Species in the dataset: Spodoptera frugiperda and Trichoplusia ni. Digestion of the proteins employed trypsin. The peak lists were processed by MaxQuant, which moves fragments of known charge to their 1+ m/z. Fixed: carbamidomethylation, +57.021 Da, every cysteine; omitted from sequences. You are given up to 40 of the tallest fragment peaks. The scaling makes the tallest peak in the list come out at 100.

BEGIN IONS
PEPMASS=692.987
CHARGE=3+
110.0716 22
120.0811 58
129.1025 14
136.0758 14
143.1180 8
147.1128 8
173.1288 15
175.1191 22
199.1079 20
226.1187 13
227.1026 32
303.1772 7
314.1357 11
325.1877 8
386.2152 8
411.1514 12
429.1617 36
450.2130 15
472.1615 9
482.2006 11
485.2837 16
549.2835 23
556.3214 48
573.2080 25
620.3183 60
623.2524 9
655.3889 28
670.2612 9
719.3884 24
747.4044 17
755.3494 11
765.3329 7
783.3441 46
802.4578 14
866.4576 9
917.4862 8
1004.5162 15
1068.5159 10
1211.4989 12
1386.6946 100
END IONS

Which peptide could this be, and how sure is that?
SSHCTPLPESDFVAVM(ox)QR (confident)

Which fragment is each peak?
175.12 is y1, 303.18 is y2, 450.21 is y3, 549.28 is y4, 620.32 is y5, 719.39 is y6, 866.46 is y7, 1068.52 is y9, 472.16 is b4, 573.21 is b5, 670.26 is b6, 783.34 is b7, 1211.50 is b11, 386.22 is y3-CH4SO, 485.28 is y4-CH4SO, 556.32 is y5-CH4SO, 655.39 is y6-CH4SO, 802.46 is y7-CH4SO, 917.49 is y8-CH4SO, 1004.52 is y9-CH4SO, 765.33 is b7-H2O, 755.35 is a7, 199.11 is int(TP), 227.10 is int(PE), 314.14 is int(PES), 429.16 is int(PESD), 110.07 is H immonium, 120.08 is F immonium

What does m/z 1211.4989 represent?
The annotation at m/z 1211.4989 is b11, which stands for the first 11 residues (SSHCTPLPESD), charge 1+.

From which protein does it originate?
Phosphatidylserine lipase ABHD16A isoform X1 (LOC118262189, A0A9R0EEU7, Spodoptera frugiperda), residues 494 to 511.

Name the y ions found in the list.
y1, y2, y3, y4, y5, y6, y7 and y9.

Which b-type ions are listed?
b4, b5, b6, b7 and b11.